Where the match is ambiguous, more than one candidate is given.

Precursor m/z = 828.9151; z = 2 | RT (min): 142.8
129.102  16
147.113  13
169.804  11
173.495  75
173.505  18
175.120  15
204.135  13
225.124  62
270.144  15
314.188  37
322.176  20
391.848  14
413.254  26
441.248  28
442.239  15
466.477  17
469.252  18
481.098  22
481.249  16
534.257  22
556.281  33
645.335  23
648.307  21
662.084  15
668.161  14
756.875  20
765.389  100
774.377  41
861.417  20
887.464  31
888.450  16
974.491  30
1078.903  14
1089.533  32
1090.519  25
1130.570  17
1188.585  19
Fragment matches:
| m/z | ion |
|---|---|
| 129.102 | y1-H2O |
| 147.113 | y1 |
| 204.135 | y2 |
| 225.124 | b2 |
| 322.176 | b3 |
| 441.248 | LNVN internal |
| 469.252 | b4 |
| 534.257 | y5 |
| 556.281 | PPFVD internal |
| 648.307 | y6 |
| 756.875 | y14-NH3^2 |
| 765.389 | y14^2 |
| 861.417 | y8 |
| 974.491 | y9 |
| 1089.533 | y10 |
| 1188.585 | y11 |
First choice: (+27.99)-VPPFVDLNVNSNEGK
Est. probability: 90%
Calculated mass: 1655.8155 Da
Mass error: +0.1 ppm
Matched intensity: 49%
Bonds covered: 11 of 14
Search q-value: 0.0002
Species: Homo sapiens
Measured neutral mass: 1655.816 Da

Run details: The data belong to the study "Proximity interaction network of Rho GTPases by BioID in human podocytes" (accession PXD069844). Sample from Homo sapiens. Doxycycline-induced BirA-Rho GTPase, 50 uM biotin 16 h, RIPA lysis, streptavidin pulldown, gel stacking band, trypsin digestion, nanoLC 3 h gradient, Orbitrap Fusion HCD, Mascot search. Sample details: material: immortalized podocytes, streptavidin pulldown; treatment: BioID bait Cdc42; genotype: wild type. The proteins underwent trypsin digestion. Instrument | Orbitrap Fusion.